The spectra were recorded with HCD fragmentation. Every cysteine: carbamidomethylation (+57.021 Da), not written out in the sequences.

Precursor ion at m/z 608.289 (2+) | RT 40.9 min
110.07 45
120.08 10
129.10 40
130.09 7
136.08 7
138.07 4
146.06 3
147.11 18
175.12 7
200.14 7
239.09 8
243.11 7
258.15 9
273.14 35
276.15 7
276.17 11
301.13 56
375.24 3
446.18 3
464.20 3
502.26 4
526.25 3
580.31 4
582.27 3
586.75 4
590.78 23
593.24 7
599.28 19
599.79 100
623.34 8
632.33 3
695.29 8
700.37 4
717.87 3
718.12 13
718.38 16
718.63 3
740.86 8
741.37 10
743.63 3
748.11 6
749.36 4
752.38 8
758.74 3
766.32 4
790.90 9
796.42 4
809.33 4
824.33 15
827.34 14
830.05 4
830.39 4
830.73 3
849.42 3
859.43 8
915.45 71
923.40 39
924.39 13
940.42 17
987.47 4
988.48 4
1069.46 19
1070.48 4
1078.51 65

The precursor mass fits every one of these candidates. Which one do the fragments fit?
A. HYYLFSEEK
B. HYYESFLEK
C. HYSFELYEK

HYYESFLEK, listed as B. Matches (b and y ions) = 9 for A, 12 for B and 7 for C.

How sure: high
Interpreted peaks:
915.45  y(7)
1078.51  y(8)
301.13  b(2)
110.07  imm H
129.10  y(1)-H2O
273.14  a(2)
599.28  parent-H2O^2
1069.46  b(8)
147.11  y(1)
940.42  b(7)
827.34  b(6)
120.08  imm F
258.15  y(2)-H2O
752.38  y(6)
623.34  y(5)
276.15  y(2)
130.09  y(1)-NH3
136.08  imm Y
593.24  b(4)
809.33  b(6)-H2O
464.20  b(3)
446.18  b(3)-H2O